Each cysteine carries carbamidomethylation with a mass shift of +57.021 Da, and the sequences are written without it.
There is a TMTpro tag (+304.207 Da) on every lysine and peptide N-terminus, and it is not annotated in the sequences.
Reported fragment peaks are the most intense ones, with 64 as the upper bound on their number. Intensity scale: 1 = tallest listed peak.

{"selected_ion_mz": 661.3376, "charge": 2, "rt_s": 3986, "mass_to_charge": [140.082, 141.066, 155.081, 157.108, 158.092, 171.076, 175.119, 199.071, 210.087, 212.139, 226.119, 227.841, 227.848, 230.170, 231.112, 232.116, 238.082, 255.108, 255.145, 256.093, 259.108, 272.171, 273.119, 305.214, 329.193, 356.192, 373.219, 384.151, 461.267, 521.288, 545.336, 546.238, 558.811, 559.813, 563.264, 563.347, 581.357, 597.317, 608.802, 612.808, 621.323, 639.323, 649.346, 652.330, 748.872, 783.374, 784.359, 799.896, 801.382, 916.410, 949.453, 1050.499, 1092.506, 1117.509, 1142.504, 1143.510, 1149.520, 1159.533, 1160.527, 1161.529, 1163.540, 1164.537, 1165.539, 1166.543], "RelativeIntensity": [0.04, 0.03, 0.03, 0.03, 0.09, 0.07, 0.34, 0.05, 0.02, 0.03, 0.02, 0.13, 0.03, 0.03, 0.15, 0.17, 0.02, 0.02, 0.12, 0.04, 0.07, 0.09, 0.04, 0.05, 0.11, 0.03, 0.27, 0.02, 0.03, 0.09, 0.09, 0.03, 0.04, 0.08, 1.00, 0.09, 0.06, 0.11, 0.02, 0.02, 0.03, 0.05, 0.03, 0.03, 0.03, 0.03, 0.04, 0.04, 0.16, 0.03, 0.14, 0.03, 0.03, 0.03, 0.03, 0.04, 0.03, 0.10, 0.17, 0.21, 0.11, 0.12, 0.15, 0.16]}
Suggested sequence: TDQQGDTPR (confidence 99%)
Modifications: only the fixed ones; Formula: C47[13C]7H89N15[15N]2O21; Calculated mass: 1320.6594 Da; Precursor error: +0.9 ppm; Bonds covered: 6 of 8; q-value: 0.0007; From protein: Diacylglycerol kinase zeta (DGKZ, Q13574); Location: 887-895
Peak labels:
175.119  y1
272.171  y2
373.219  y3
801.382  y7
916.410  y8
521.288  b2
649.346  b3
949.453  b6
1050.499  b7
157.108  y1-H2O
158.092  y1-NH3
255.145  y2-NH3
356.192  y3-NH3
783.374  y7-H2O
784.359  y7-NH3
652.330  precursor-H2O²⁺
305.214  whole tag

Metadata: Sample origin: Homo sapiens. Sample details: method: TMTpro 18-plex, Orbitrap HCD MS2. The proteins underwent trypsin digestion. Fragmentation: HCD.